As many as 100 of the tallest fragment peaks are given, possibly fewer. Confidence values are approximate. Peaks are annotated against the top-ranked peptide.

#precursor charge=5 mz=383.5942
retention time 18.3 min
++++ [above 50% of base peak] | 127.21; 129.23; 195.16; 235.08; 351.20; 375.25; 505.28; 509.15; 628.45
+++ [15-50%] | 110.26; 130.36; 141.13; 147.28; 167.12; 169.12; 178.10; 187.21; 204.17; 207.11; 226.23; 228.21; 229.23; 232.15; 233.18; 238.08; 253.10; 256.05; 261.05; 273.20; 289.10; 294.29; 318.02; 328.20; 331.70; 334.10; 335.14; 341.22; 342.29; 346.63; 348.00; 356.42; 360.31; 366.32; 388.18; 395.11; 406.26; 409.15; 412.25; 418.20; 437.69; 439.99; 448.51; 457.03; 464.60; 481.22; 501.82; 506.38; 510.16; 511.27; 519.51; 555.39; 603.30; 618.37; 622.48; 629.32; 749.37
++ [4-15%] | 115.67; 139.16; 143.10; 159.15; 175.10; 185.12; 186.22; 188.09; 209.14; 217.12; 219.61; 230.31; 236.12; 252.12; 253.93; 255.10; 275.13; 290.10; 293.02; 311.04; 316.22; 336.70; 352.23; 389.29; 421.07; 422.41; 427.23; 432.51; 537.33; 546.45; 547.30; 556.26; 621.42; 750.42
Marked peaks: [(147.28, "y1"), (204.17, "y2"), (273.20, "b2"), (341.22, "y3"), (375.25, "y7(2+)"), (555.39, "y5"), (556.26, "y5 isotope"), (749.37, "y7"), (750.42, "y7 isotope")]
Peptide call: [Carbamyl]-TKPHC[Carbamidomethyl]NIGTIGHVDHGK (prob. 85%)
PTMs: carbamylation on the N-terminus and carbamidomethylation on C5 | Theoretical neutral mass: 1912.9326 Da | Precursor error: +1.0 ppm | Share of listed intensity explained: 12% | Bond coverage: 6 of 16 | Observed mass: 1912.935 Da

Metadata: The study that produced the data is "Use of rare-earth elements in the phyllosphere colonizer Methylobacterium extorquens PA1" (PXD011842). Sample organism: Methylorubrum extorquens PA1. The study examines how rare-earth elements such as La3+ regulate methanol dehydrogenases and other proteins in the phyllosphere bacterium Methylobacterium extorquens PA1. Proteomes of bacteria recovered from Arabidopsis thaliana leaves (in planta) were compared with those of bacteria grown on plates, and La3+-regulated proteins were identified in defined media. The sample: strain: PA1; material: bacterial cells. Proteins were digested with trypsin. Recorded with HCD fragmentation (instrument: Orbitrap Fusion). MS2 resolution: low (0.5 m/z tolerance).